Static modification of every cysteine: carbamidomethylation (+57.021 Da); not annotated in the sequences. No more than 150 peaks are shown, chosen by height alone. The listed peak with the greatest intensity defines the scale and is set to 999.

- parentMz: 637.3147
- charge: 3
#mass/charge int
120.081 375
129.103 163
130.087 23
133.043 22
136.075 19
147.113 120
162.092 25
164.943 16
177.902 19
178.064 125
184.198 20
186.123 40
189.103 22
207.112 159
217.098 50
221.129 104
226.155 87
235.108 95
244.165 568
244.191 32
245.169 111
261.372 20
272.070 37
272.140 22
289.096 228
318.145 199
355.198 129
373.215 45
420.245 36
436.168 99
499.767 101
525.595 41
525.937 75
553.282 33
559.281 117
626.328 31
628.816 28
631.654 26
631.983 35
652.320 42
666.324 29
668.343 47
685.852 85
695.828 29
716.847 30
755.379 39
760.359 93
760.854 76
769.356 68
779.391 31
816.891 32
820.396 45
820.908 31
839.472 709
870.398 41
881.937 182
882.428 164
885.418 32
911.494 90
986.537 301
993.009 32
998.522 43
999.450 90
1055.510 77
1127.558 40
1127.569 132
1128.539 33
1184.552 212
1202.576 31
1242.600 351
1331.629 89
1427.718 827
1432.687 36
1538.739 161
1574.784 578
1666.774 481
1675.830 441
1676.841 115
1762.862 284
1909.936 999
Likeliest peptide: FSTFGKDESPLRGDEPK
Confidence: almost certain, 99%
Mass error: +0.3 ppm
Bond coverage: 11 of 16
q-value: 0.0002
Measured neutral mass: 1908.922 Da
Marked peaks: immonium F 120.081, y1-H2O 129.103, y1-NH3 130.087, y1 147.113, internal GK 186.123, a2 207.112, b2-H2O 217.098, y2-H2O 226.155, b2 235.108, y2 244.165, y2 isotope 245.169, b3-H2O 318.145, y3-H2O 355.198, y9^2 499.767, y15^3 559.281, b6 668.343, y12^2 685.852, b14-H2O^2 760.359, b14-H2O^2 isotope 760.854, y14-NH3^2 779.391, y16^2 881.937, y8 911.494, y9 998.522, b9 999.450, y10 1127.569, y11 1242.600, y13 1427.718, y14 1574.784, b15 1666.774, y15 1675.830, y15 isotope 1676.841, y16 1762.862, p 1909.936

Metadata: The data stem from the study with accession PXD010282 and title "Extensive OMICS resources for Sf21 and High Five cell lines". The study's record names Spodoptera frugiperda and Trichoplusia ni. Peptides were produced with trypsin as the protease. These are deconvoluted peaks, so an ion of higher charge, the precursor included, can appear at its 1+ m/z.